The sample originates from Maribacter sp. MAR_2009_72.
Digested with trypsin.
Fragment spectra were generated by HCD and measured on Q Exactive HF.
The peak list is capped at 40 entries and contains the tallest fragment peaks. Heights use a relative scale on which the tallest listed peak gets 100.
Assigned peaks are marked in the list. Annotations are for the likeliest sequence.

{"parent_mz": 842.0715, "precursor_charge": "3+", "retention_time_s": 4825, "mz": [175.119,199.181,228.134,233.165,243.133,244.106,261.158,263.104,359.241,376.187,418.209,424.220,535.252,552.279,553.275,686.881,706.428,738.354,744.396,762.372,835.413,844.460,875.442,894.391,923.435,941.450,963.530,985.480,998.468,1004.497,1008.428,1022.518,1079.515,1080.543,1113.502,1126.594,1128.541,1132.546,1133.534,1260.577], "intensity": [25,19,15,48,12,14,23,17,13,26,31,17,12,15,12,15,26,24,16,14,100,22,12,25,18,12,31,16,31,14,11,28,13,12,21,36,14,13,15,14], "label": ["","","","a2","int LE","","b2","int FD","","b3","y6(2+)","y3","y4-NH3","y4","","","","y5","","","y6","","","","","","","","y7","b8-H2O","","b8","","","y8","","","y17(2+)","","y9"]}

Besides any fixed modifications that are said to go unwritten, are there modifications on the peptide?
No, there is none to report.

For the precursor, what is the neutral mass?
The value is 2523.193 Da, the product of (m/z − 1.00728) and 3.

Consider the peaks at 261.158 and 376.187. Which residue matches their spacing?
The separation is 115.029, consistent with aspartate (D) at residue mass 115.027.

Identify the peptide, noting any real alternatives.
1. IFDFLEKEIEFDYPWQNYK: secure, 99%

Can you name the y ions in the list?
y3, y4, y5, y6, y7, y8, y9 and y17.